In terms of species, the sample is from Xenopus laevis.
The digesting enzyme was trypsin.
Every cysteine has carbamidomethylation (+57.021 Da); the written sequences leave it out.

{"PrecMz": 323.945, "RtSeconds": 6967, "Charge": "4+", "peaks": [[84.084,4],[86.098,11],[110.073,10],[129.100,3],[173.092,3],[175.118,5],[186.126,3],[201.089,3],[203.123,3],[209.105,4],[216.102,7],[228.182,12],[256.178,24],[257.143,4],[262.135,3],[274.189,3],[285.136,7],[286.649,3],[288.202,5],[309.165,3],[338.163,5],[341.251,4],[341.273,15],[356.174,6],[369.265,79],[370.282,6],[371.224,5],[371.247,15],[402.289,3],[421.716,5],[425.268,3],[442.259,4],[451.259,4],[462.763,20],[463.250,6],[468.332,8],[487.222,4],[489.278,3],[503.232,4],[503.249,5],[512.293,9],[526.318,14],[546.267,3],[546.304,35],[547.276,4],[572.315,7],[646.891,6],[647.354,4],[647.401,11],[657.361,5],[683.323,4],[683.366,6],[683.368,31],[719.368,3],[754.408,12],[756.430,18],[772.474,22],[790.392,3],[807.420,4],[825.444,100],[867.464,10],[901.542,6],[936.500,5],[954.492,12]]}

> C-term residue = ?
It is arginine (R).

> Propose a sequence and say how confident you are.
- RVLVAAHGNSLR - 0.99

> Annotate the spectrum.
* 175.12 = y1
* 288.20 = y2
* 489.28 = y4
* 546.30 = y5
* 683.37 = y6
* 754.41 = y7
* 825.44 = y8
* 462.76 = y9^2+
* 256.18 = b2
* 369.27 = b3
* 468.33 = b4
* 807.42 = y8-18
* 901.54 = b9-17
* 451.26 = b9-17^2+
* 228.18 = a2
* 341.27 = a3
* 646.89 = precursor^2+
* 209.11 = int. AH
* 86.10 = L/I immonium
* 110.07 = H immonium

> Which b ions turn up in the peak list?
b2, b3 and b4.

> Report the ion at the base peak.
m/z 825.444 corresponds to y8, i.e. the last 8 residues (AAHGNSLR), charge 1+.

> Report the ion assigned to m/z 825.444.
At m/z 825.444: y8, corresponding to the last 8 residues (AAHGNSLR), charge 1+.